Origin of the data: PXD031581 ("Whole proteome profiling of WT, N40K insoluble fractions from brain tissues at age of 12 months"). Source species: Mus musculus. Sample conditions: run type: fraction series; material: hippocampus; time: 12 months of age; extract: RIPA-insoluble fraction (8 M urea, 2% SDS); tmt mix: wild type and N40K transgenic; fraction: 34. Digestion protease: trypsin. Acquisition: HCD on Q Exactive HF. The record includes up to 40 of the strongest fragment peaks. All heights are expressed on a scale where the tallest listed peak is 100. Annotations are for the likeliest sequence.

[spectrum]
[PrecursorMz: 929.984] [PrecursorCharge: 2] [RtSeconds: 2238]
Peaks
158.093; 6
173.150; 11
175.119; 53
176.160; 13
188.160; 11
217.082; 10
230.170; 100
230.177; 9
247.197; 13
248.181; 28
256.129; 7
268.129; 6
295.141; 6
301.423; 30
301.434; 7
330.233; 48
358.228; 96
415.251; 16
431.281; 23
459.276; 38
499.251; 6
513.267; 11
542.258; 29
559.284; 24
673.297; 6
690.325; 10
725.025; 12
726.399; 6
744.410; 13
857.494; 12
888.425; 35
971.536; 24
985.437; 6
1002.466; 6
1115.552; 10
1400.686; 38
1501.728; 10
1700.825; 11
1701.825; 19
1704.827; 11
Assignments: y1+ 175.119; y5+ 559.284; y6+ 690.325; y8+ 888.425; y9+ 1002.466; y10+ 1115.552; y13+ 1400.686; y14+ 1501.728; b1+ 358.228; b2+ 459.276; b5+ 744.410; b6+ 857.494; b7+ 971.536; y1-NH3+ 158.093; y5-NH3+ 542.258; y6-NH3+ 673.297; y9-NH3+ 985.437; b5-H2O+ 726.399; a1+ 330.233; a2+ 431.281; int SE 217.082; int PAS 256.129; int PSTLN 513.267; whole tag 230.170
Proposed peptides:
1. (+229.16)-QTPSTLNPTMPASER (99%)
Mods: a TMT 6/10/11-plex tag on the N-terminus | Theoretical neutral mass: 1857.9458 Da | Share of listed intensity explained: 75% | Source protein: Ras/Rap GTPase-activating protein SynGAP (Syngap1, F6SEU4) | Termini: one end was not made by the enzyme